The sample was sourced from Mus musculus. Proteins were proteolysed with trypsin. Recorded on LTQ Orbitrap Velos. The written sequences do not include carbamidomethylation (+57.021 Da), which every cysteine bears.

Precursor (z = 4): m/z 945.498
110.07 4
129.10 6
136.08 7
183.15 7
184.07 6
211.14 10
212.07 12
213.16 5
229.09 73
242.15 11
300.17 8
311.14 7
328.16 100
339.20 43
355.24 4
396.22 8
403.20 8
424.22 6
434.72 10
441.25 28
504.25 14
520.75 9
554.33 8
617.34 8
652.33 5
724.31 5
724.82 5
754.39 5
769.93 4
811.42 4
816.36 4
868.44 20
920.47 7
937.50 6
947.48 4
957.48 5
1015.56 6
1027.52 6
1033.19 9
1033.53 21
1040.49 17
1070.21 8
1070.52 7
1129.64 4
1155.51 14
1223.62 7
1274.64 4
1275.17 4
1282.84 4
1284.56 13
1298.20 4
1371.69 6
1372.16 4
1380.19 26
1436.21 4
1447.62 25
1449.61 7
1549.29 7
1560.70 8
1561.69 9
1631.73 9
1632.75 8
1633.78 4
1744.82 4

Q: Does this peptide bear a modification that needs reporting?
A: No, nothing to report.

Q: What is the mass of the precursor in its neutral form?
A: Taking the proton mass 1.00728 off the m/z and then multiplying by 4 gives 3777.963 Da.

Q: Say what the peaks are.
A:
- b3, 328.16
- b2, 229.09
- internal LQP, 339.20
- b4, 441.25
- y26++, 1380.19
- y14, 1447.62
- y29+++ 13C, 1033.53
- y9, 868.44
- y11, 1040.49
- y5, 504.25
- y12, 1155.51
- y13, 1284.56
- b2-NH3, 212.07
- internal LQ, 242.15
- y9++, 434.72
- internal PL, 211.14
- y16, 1631.73
- y15 13C, 1561.69
- y29+++, 1033.19
- y11++, 520.75
- b5, 554.33
- y15, 1560.70
- y6, 617.34
- y4, 403.20
- a3, 300.17
- y23++, 1223.62
- y29++, 1549.29
- y26+++, 920.47
- internal PL-CO, 183.15
- immonium Y, 136.08
- b3-NH3, 311.14
- y26-NH3++, 1371.69
- b4-NH3, 424.22
- y7, 754.39
- internal PLQPDT, 652.33
- y14++, 724.31
- internal VI, 213.16
- immonium H, 110.07
- internal ILQ, 355.24
- y16++, 816.36
- y8, 811.42
- y17, 1744.82

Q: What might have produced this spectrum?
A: NNVILQPLQPDTPYKITVIAIYEDGDGGHLTGNGR
How sure: good

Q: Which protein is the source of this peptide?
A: Collagen alpha-1(XII) chain (Col12a1, Q60847), residues 2080 to 2114.

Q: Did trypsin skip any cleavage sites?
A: The peptide has 1, after K15.